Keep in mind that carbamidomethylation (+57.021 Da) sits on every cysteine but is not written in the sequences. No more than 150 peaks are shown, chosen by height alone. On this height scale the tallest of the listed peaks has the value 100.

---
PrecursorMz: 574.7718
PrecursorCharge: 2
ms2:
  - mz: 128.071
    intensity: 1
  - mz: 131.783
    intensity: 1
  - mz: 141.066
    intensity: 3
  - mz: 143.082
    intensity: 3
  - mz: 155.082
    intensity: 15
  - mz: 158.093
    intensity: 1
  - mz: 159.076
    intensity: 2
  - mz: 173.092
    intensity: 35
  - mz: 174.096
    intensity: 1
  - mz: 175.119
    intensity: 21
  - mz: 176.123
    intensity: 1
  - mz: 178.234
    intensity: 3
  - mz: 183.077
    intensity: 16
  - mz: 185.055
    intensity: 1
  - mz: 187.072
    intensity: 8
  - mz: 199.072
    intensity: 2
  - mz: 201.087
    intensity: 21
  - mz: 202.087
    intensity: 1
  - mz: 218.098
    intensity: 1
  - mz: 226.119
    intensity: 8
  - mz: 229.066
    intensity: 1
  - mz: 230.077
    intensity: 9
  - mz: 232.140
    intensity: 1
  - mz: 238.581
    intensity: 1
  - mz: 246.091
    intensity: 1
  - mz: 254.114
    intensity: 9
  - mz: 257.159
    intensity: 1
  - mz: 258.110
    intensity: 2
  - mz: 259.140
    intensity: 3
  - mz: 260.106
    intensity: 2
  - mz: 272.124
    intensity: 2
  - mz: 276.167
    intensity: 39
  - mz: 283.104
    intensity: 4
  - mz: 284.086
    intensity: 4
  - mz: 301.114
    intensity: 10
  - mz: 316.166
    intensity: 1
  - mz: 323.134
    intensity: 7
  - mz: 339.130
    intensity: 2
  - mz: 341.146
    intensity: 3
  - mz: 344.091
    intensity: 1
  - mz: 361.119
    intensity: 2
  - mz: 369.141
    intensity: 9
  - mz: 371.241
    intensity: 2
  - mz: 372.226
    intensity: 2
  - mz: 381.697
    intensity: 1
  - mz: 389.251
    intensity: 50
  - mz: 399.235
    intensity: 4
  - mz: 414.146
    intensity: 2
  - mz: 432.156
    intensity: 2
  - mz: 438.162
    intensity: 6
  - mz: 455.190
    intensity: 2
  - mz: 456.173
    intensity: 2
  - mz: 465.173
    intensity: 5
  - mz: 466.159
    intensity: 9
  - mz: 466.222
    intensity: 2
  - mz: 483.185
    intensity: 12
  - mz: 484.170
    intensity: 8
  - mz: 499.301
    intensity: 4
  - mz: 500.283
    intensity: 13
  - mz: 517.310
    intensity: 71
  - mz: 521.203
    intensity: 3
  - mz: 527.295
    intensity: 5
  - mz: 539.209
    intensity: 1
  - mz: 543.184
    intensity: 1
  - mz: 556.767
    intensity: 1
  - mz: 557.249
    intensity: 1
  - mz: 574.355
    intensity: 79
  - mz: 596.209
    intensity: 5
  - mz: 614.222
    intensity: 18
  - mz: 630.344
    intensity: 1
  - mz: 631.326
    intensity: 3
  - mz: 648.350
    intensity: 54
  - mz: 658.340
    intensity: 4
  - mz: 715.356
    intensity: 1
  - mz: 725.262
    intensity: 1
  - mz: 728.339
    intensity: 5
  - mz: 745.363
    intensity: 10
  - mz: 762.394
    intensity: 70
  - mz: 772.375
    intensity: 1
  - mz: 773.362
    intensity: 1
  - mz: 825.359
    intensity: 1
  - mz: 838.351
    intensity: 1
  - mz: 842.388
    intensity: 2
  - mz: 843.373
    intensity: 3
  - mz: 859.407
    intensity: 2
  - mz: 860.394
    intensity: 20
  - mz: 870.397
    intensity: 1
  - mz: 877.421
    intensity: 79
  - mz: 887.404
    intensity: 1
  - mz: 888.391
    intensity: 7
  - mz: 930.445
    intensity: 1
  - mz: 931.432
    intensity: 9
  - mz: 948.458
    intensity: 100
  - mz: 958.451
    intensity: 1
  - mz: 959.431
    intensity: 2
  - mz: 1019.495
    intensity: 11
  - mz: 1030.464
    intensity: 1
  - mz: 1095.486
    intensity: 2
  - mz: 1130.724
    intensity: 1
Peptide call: EAADNMQLTR
Assignment confidence: 0.99
Calculated monoisotopic mass: 1147.5292 Da | Share of listed intensity explained: 77% | Cleavages seen: 9 of 9 | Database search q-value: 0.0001 | Protein: Laminin subunit gamma-1 (LOC113499965, A0A7E5W6Z5) | Location: 1500-1509 | Species: Trichoplusia ni | Neutral mass: 1147.529 Da | Order not fixed by the main ion series: none
Assigned peaks:
m/z 143.082: int AA
m/z 158.093: y_1-NH3
m/z 159.076: int AD-CO
m/z 173.092: a_2
m/z 174.096: a_2 isotope
m/z 175.119: y_1
m/z 176.123: y_1 isotope
m/z 183.077: b_2-H2O
m/z 187.072: int AD
m/z 201.087: b_2
m/z 218.098: int NM-CO
m/z 230.077: int DN
m/z 246.091: int NM
m/z 254.114: b_3-H2O
m/z 258.110: int AAD
m/z 259.140: y_2-NH3
m/z 260.106: int MQ
m/z 272.124: b_3
m/z 276.167: y_2
m/z 301.114: int ADN
m/z 316.166: y_5-NH3++
m/z 361.119: int DNM
m/z 369.141: b_4-H2O
m/z 371.241: y_3-H2O
m/z 372.226: y_3-NH3
m/z 381.697: y_6++
m/z 389.251: y_3
m/z 432.156: int ADNM
m/z 466.222: y_8-NH3++
m/z 483.185: b_5-H2O
m/z 484.170: b_5-NH3
m/z 499.301: y_4-H2O
m/z 500.283: y_4-NH3
m/z 517.310: y_4
m/z 614.222: b_6-H2O
m/z 630.344: y_5-H2O
m/z 631.326: y_5-NH3
m/z 648.350: y_5
m/z 745.363: y_6-NH3
m/z 762.394: y_6
m/z 859.407: y_7-H2O
m/z 860.394: y_7-NH3
m/z 877.421: y_7
m/z 930.445: y_8-H2O
m/z 931.432: y_8-NH3
m/z 948.458: y_8
m/z 1019.495: y_9

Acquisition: Species listed for the study: Spodoptera frugiperda and Trichoplusia ni. Sample details: strain: High Five; material: cells; extract: tryptic peptides, high pH reversed-phase prefractionated; method: MaxQuant Andromeda peak list, HCD FTMS. Proteins were digested with trypsin. Where isotope peaks gave a fragment's charge, it was converted to its singly charged m/z.